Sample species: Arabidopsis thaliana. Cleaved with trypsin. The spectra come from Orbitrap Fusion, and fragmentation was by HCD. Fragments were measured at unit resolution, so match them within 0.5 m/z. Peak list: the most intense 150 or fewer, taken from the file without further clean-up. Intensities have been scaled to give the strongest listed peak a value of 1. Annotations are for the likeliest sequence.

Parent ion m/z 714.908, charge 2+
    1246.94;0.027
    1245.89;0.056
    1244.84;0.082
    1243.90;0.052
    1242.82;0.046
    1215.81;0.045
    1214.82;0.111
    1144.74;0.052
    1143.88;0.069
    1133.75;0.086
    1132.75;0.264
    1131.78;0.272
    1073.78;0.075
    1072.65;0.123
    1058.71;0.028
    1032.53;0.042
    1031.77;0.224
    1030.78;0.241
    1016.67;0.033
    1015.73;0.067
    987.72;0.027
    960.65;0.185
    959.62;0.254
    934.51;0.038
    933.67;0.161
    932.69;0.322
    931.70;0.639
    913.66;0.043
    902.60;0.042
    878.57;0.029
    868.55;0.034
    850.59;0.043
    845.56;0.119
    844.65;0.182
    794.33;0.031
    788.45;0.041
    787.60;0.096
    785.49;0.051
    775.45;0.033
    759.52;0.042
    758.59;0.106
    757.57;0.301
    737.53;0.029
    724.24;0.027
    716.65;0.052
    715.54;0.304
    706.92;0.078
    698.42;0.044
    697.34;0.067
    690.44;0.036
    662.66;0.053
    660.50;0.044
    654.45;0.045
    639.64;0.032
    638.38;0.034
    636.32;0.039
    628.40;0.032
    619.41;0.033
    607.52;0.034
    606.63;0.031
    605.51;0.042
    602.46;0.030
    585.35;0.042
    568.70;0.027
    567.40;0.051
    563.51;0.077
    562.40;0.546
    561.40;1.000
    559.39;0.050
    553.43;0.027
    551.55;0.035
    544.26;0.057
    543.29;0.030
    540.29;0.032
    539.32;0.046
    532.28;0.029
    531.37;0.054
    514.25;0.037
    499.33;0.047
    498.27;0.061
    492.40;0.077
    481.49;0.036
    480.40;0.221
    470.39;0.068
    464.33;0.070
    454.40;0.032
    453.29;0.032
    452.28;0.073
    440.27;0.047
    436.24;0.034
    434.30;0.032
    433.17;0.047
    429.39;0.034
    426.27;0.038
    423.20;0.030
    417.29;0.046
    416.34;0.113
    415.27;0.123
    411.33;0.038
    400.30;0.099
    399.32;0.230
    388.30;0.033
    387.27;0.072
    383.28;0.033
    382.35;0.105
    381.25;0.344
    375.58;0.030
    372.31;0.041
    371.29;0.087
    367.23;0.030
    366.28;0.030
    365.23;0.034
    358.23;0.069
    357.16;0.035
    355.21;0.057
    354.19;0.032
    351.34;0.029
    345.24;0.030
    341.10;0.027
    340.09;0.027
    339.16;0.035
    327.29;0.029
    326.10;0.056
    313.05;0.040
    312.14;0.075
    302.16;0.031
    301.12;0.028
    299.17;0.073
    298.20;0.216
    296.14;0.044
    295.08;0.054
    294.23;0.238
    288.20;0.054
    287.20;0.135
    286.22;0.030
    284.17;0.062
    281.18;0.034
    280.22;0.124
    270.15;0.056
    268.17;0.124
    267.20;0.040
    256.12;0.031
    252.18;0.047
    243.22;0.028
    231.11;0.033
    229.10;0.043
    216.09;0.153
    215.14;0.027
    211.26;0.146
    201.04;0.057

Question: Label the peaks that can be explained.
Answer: y2 +FK at 294.23, y4 +GL at 464.33, y5 +P at 561.40, y6 +V at 660.50, y7 +P at 757.57, y8 +S at 844.65, y9 +S at 931.70, y10 +V at 1030.78, y11 +T at 1131.78, y12 +L at 1244.84, b3 +SPL at 298.20, b4 +T at 399.32, b6 +VS at 585.35, b9 +SPV at 868.55, y9-H2O at 913.66, b3-H2O at 280.22, b4-H2O at 381.25, b5-H2O at 480.40, b6-H2O at 567.40, b7-H2O at 654.45, b9-H2O at 850.59, a4 at 371.29, a5 at 470.39, b4-H2O isotope at 382.35, b5-H2O isotope at 481.49, y7 isotope at 758.59, y8 isotope at 845.56, y9 isotope at 932.69, y12 isotope at 1245.89

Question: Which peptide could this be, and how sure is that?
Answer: SPLTVSSPVPGLFK, probability 99%

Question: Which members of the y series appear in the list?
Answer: y2, y4, y5, y6, y7, y8, y9, y10, y11 and y12.

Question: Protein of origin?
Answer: (thale cress) hypothetical protein (At1g52510, A0A178W824), residues 231 to 244; it is shared, with other genes numbering 2.

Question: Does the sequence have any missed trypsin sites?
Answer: No missed sites.

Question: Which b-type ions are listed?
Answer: b3, b4, b6 and b9.